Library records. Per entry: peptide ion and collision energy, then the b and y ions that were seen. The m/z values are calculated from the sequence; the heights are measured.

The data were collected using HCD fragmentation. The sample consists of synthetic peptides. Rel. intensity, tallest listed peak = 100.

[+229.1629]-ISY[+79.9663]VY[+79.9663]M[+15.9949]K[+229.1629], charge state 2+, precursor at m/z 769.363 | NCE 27
ion 343.25: 100 <b1>
ion 376.28: 34 <y1>
ion 430.29: 26 <b2>
ion 523.31: 8 <y2>
ion 598.24: 4 <y6^2>
ion 673.32: 17 <b3>
ion 766.34: 10 <y3>
ion 772.38: 9 <b4>
ion 865.41: 15 <y4>
ion 1015.41: 6 <b5>
ion 1108.44: 7 <y5>
ion 1162.45: 10 <b6>
ion 1195.47: 39 <y6>

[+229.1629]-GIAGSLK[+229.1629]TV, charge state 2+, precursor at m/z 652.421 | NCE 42
ion 287.19: 100 <b1>
ion 400.28: 71 <b2>
ion 471.31: 50 <b3>
ion 528.33: 34 <b4>
ion 543.36: 46 <b7^2>
ion 576.39: 42 <y3>
ion 593.88: 13 <b8^2>
ion 615.37: 69 <b5>
ion 689.48: 19 <y4>
ion 728.45: 38 <b6>
ion 776.51: 10 <y5>
ion 833.53: 31 <y6>
ion 904.57: 37 <y7>
ion 1017.65: 8 <y8>

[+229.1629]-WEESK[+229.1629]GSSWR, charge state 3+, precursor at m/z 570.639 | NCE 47
ion 175.12: 100 <y1>
ion 361.20: 16 <y2>
ion 416.25: 28 <b1>
ion 448.23: 7 <y3>
ion 518.79: 7 <y7^2>
ion 535.26: 9 <y4>
ion 545.29: 35 <b2>
ion 559.82: 8 <b5^2>
ion 583.31: 6 <y8^2>
ion 588.33: 7 <b6^2>
ion 592.28: 18 <y5>
ion 631.84: 7 <b7^2>
ion 647.83: 4 <y9^2>
ion 674.33: 20 <b3>
ion 675.36: 10 <b8^2>
ion 761.37: 11 <b4>
ion 768.40: 4 <b9^2>
ion 1165.62: 3 <y8>
ion 1294.66: 3 <y9>

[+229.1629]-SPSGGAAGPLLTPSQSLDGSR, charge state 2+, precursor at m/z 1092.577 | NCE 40
ion 175.12: 21 <y1>
ion 262.15: 2 <y2>
ion 317.20: 43 <b1>
ion 319.17: 100 <y3>
ion 434.20: 5 <y4>
ion 501.29: 6 <b3>
ion 547.28: 3 <y5>
ion 558.31: 7 <b4>
ion 615.33: 16 <b5>
ion 634.32: 5 <y6>
ion 686.37: 23 <b6>
ion 757.40: 17 <b7>
ion 762.37: 3 <y7>
ion 814.43: 30 <b8>
ion 849.41: 2 <y8>
ion 911.48: 4 <b9>
ion 946.46: 27 <y9>
ion 1024.56: 14 <b10>
ion 1047.51: 10 <y10>
ion 1137.65: 9 <b11>
ion 1160.59: 7 <y11>
ion 1238.69: 5 <b12>
ion 1273.67: 2 <y12>
ion 1370.73: 9 <y13>
ion 1427.75: 10 <y14>
ion 1498.79: 7 <y15>
ion 1569.82: 2 <y16>
ion 1626.84: 2 <y17>
ion 1770.90: 2 <y19>
ion 1867.95: 9 <y20>

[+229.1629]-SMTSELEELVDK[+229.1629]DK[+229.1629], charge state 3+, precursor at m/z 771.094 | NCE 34
ion 317.20: 13 <b1>
ion 376.28: 65 <y1>
ion 424.78: 100 <y3^2>
ion 448.24: 8 <b2>
ion 482.30: 14 <y4^2>
ion 491.30: 11 <y2>
ion 531.83: 11 <y5^2>
ion 549.29: 7 <b3>
ion 588.37: 17 <y6^2>
ion 636.32: 5 <b4>
ion 652.89: 13 <y7^2>
ion 717.42: 7 <y8^2>
ion 773.96: 11 <y9^2>
ion 838.48: 2 <y10^2>
ion 848.56: 6 <y3>
ion 878.45: 8 <b6>
ion 882.00: 6 <y11^2>
ion 910.99: 5 <b12^2>
ion 932.52: 6 <y12^2>
ion 963.59: 10 <y4>
ion 968.50: 27 <b13^2>
ion 998.04: 5 <y13^2>
ion 1007.49: 8 <b7>
ion 1062.66: 6 <y5>
ion 1136.53: 10 <b8>
ion 1175.74: 2 <y6>
ion 1249.62: 3 <b9>
ion 1348.69: 2 <b10>
ion 1463.71: 5 <b11>

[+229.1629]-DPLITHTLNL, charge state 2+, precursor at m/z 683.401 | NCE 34
ion 246.14: 15 <y2>
ion 345.20: 68 <b1>
ion 359.23: 1 <y3>
ion 442.25: 6 <b2>
ion 453.77: 54 <b6^2>
ion 460.28: 3 <y4>
ion 462.78: 3 <y8^2>
ion 504.29: 100 <b7^2>
ion 555.33: 44 <b3>
ion 560.83: 13 <b8^2>
ion 597.34: 6 <y5>
ion 617.85: 25 <b9^2>
ion 668.42: 70 <b4>
ion 698.38: 3 <y6>
ion 769.47: 90 <b5>
ion 906.52: 6 <b6>
ion 1007.57: 1 <b7>
ion 1021.60: 3 <y9>